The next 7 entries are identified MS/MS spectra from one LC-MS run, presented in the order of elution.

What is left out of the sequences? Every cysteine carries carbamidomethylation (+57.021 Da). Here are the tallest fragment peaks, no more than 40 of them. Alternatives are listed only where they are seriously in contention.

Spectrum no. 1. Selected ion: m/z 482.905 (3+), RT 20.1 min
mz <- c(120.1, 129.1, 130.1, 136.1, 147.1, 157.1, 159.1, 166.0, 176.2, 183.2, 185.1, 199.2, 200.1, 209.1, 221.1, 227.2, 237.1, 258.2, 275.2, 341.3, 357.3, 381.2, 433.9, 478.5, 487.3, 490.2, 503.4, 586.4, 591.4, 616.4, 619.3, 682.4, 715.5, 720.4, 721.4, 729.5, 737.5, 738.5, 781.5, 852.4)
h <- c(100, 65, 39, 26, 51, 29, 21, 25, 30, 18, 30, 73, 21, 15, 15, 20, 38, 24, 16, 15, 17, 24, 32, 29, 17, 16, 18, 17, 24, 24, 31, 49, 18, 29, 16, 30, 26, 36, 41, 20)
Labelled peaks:
120.1 Imm-F
129.1 y1-18
147.1 y1
478.5 y8^2
258.2 y2-17
159.1 Imm-W
503.4 y4
275.2 y2
221.1 a2
Top candidate: FTGWHDAELDKK (probable)
Mods: none
Elemental formula: C66H95N17O20
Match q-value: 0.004
Observed mass: 1445.693 Da

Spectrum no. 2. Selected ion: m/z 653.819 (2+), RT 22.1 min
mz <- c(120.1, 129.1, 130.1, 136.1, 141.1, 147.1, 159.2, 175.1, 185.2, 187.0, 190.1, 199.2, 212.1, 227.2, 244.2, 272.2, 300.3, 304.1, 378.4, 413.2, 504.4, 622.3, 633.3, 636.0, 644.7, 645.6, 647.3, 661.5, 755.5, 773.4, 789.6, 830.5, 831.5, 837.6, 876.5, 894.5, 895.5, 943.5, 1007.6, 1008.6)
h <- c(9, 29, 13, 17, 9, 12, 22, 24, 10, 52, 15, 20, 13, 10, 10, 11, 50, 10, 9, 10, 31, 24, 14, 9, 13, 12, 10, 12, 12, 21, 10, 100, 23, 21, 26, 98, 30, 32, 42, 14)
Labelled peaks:
894.5 y8
187.0 b2
300.3 b3
1007.6 y9
504.4 y4
895.5 y8 M+1
876.5 y8-18 or a9
175.1 y1
159.2 a2
837.6 y7
633.3 y5
1008.6 y9 M+1
644.7 p-18^2
272.2 a3
304.1 y2
413.2 b4
Top candidate: GEILGGM(ox)ETVER (secure)
Mods: oxidation on M7
Elemental formula: C53H91N15O21S
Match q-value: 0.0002
Observed mass: 1305.623 Da

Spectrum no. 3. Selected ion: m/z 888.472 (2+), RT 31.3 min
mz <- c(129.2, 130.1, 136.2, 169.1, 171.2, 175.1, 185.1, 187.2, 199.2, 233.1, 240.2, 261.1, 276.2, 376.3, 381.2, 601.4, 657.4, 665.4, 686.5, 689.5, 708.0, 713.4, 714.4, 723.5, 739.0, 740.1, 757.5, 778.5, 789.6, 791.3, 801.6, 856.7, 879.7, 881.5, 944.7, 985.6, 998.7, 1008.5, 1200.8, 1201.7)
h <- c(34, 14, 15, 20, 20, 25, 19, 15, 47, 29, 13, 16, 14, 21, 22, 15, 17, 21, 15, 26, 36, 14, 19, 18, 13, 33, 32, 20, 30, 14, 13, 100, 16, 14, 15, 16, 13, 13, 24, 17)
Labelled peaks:
199.2 b2
740.1 y13^2
789.6 y14^2
689.5 y12^2
175.1 y1
381.2 b4-18
665.4 y5
778.5 y6
171.2 a2
879.7 p-18^2
998.7 b10
1008.5 y8
801.6 b15^2
Top candidate: VVVTGPSKDDIPM(ox)FVR (probable)
Mods: oxidation on M13
Elemental formula: C79H130N20O24S
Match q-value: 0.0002
Observed mass: 1774.929 Da

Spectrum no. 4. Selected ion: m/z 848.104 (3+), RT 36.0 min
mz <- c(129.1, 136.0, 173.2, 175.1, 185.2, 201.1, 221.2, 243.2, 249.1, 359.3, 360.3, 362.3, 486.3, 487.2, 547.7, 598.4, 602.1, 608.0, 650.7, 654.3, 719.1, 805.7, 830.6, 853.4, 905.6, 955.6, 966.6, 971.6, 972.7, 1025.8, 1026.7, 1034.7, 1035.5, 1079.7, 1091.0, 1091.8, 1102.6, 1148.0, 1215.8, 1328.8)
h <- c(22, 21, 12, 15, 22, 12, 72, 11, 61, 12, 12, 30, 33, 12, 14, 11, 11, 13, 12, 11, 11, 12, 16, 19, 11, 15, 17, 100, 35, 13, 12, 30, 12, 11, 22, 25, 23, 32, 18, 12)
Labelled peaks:
971.6 y8
221.2 a2
249.1 b2
972.7 y8 M+1
486.3 y8^2
1148.0 y20^2
362.3 b3
1034.7 y18^2
1102.6 y9
1091.0 y19^2
136.0 Imm-Y
1215.8 y10
175.1 y1
955.6 y16^2
608.0 b11^2
1328.8 y11
654.3 y5
Top candidate: TFILSAESNHNIIMPGYTHLQR (probable)
Mods: none
Elemental formula: C113H176N32O33S
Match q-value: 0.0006
Observed mass: 2541.290 Da

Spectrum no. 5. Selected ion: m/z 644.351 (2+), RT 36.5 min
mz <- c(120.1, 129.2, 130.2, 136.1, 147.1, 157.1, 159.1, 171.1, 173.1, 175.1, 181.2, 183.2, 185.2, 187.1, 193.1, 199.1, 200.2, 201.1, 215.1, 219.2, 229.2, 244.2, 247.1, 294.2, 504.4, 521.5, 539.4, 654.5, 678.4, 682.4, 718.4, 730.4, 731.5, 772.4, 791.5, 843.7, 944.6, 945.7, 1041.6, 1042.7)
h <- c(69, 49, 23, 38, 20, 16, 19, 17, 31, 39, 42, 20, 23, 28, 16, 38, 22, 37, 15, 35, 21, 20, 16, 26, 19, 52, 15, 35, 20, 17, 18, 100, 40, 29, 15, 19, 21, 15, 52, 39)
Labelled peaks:
730.4 y6
120.1 Imm-F
521.5 y9^2
1041.6 y9
731.5 y6 M+1
175.1 y1
1042.7 y9 M+1
219.2 a2
229.2 b2-18
944.6 y8
843.7 y7
504.4 y4
247.1 b2
157.1 y1-18
945.7 y8 M+1
Top candidate: VFPTLPETIDR (secure)
Mods: none
Elemental formula: C59H94N14O18
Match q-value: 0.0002
Observed mass: 1286.687 Da

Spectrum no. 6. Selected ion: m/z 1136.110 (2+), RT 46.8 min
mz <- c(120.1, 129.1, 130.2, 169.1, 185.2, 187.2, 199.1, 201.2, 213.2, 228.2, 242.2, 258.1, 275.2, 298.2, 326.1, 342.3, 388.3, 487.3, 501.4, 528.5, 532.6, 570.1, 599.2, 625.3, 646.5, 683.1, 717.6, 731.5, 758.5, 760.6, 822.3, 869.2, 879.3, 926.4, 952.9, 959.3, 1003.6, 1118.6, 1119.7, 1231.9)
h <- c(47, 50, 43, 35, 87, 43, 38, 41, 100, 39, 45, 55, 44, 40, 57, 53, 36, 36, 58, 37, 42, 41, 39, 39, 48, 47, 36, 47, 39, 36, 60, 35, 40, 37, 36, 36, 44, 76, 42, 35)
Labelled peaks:
213.2 b2
185.2 a2
1118.6 y10
501.4 y4
326.1 b3
129.1 y1-18
275.2 y2
1003.6 y9
1119.7 y10 M+1
298.2 a3
758.5 y6
926.4 b9
388.3 y3
1231.9 y11
Top candidate: VLILDEATANIDSGTEQLIQK (secure)
Mods: none
Elemental formula: C98H167N25O36
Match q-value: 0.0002
Observed mass: 2270.205 Da

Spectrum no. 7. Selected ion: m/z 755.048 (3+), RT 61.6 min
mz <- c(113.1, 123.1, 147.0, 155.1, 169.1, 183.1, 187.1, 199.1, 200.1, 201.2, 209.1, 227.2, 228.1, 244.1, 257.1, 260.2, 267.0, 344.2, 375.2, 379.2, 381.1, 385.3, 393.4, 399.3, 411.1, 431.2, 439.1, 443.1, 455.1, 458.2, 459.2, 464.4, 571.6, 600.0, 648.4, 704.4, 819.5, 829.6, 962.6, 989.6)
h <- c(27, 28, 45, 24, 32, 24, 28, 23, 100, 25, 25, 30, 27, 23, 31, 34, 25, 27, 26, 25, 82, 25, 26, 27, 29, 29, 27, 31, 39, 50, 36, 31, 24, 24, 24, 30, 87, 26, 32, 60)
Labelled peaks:
200.1 a2
819.5 y7
989.6 y9
147.0 y1
260.2 y2
704.4 y6
375.2 y3 or b3
Top candidate: NIFTIEELADQGIDDLTDIK (probable)
Mods: none
Elemental formula: C99H159N23O37
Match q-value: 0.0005
Observed mass: 2262.122 Da

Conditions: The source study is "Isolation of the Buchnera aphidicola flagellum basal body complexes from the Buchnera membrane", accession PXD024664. Organism: Buchnera aphidicola str. APS (Acyrthosiphon pisum). Tests a procedure to isolate flagellum basal body complexes from the membrane of the aphid endosymbiont Buchnera aphidicola. Samples were taken at five successive purification steps (lysate, pH 10, first spin, third spin, final pellet) and analysed by proteomics to follow the enrichment of flagellum-related proteins. Buchnera cells isolated from pea aphids, lysed (lysozyme, EDTA, Triton, DNase), pH 10, 5000g spins, 30,000g pellet in TET buffer; SDS-PAGE bands excised; C18 nanoLC-MS/MS on Orbitrap Fusion, HCD; SEQUEST/Proteome Discoverer. Conditions of this sample: strain: APS (symbiont of Acyrthosiphon pisum); material: Buchnera cells isolated from pea aphids; host: Acyrthosiphon pisum line LSR1, 4th instar. Proteins were cut into peptides with trypsin. Mass spectrometer: Orbitrap Fusion. Expect fragment mass errors of up to 0.5 m/z.